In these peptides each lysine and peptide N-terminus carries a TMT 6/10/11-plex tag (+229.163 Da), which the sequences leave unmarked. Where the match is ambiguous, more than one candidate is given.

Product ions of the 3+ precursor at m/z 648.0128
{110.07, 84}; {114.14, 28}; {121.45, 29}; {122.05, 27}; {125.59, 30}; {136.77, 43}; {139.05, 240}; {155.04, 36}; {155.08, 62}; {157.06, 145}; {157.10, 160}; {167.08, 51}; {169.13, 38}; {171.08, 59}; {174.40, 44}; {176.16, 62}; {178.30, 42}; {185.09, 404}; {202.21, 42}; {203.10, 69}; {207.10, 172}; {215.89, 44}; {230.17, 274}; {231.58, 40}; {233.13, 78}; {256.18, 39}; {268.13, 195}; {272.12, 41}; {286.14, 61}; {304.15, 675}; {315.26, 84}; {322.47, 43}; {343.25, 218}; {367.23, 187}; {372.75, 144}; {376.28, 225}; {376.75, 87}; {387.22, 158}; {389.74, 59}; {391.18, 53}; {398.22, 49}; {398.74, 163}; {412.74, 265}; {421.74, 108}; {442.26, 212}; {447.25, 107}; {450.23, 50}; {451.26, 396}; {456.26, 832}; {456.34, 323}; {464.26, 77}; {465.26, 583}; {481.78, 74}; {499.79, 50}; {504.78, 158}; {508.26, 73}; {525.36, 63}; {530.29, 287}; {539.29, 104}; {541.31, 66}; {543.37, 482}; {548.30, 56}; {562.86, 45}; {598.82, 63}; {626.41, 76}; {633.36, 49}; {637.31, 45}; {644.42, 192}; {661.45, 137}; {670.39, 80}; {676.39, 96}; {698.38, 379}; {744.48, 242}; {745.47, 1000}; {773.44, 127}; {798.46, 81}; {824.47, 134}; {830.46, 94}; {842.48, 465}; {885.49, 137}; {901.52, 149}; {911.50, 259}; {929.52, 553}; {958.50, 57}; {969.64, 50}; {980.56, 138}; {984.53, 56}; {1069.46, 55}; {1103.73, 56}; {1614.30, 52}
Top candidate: HYPAPYGPGPGQDK, fairly high
Calculated monoisotopic mass: 1941.0150 Da
Backbone bonds with an ion: 10 of 13
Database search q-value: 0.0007
Order not shown by the fragments: P3-A4, G11-D13
What each peak is:
376.28: y1+ +K
676.39: y4+ +GQD
773.44: y5+ +P
387.22: y5++
830.46: y6+ +G
464.26: y7++ +P
984.53: y8+ +G
367.23: b1+ +H
530.29: b2+ +Y
698.38: b4+ +PA
398.22: b5++ +P
958.50: b6+ +Y
508.26: b7++ +G
670.39: a4+
110.07: immonium H
230.17: intact tag

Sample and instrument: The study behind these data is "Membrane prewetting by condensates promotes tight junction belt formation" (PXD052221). This one is from Canis lupus familiaris. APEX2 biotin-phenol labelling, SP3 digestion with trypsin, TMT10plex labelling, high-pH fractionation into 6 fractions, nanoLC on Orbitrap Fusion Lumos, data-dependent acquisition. Digestion of the proteins employed trypsin. MS used: Orbitrap Fusion Lumos.